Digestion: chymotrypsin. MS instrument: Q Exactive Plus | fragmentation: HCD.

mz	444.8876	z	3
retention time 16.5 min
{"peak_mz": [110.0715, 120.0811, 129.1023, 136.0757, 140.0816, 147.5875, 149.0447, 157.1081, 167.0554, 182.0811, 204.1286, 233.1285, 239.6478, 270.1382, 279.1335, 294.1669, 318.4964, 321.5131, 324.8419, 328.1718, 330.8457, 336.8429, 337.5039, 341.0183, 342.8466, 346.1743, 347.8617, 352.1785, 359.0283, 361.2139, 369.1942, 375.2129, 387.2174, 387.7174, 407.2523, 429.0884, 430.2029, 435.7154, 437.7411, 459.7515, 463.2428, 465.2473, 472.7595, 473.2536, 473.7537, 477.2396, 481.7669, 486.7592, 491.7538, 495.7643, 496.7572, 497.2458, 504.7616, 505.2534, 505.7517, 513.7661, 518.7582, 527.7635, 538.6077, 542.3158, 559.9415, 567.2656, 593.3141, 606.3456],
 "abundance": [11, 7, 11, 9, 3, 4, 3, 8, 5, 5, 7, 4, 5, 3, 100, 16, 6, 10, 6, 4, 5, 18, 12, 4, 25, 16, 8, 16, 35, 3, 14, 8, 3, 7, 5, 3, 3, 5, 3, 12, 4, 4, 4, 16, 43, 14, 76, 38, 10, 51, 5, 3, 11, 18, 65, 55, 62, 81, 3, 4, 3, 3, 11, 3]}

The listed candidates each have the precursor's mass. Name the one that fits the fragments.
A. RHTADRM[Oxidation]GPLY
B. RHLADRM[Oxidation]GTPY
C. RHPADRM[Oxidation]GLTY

Answer: B, RHLADRM[Oxidation]GTPY. The matched b and y ions number 4 for A, 11 for B and 3 for C.

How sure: firm, 99%
Assigned peaks:
182.0811,y1+
279.1335,y2+
294.1669,b2+
147.5875,b2++
407.2523,b3+
204.1286,b3++
239.6478,b4++
593.3141,b5+
375.2129,b6++
477.2396,b8++
527.7635,b9++
518.7582,b9-H2O++
110.0715,immonium H
136.0757,immonium Y